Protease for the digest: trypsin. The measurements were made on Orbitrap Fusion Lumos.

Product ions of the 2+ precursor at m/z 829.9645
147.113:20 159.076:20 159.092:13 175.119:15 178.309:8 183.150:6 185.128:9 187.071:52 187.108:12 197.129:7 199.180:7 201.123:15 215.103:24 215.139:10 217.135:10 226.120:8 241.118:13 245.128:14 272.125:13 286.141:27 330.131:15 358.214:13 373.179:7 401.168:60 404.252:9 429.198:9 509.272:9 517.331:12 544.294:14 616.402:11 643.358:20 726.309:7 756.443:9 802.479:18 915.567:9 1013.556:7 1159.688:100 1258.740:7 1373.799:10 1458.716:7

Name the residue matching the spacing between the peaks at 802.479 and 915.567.
Measured gap 113.088 versus residue mass 113.084: a match to leucine or isoleucine (L/I).

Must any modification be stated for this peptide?
Yes. What should be reported: deamidation on N1.

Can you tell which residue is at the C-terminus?
The residue is lysine (K).

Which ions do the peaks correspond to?
| m/z | ion |
|---|---|
| 147.113 | y1 +K |
| 404.252 | y4 +SGI |
| 517.331 | y5 +I |
| 616.402 | y6 +V |
| 802.479 | y7 +W |
| 915.567 | y8 +L |
| 1159.688 | y10 +PF |
| 1258.740 | y11 +V |
| 1373.799 | y12 +D |
| 187.071 | b2 +N[Deamidated]A |
| 286.141 | b3 +V |
| 401.168 | b4 +D |
| 159.076 | a2 |
| 187.108 | VD-CO internal |
| 197.129 | VP internal |
| 201.123 | IS internal |
| 215.103 | VD internal |
| 217.135 | PF-CO internal |
| 245.128 | PF internal |
| 358.214 | PFL internal |
| 544.294 | PFLW internal |
| 643.358 | PFLWV internal |
| 756.443 | PFLWVI internal |
| 159.092 | imm(W) |

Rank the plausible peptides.
N[Deamidated]AVDVPFLWVISGIK
Estimated confidence: 0.98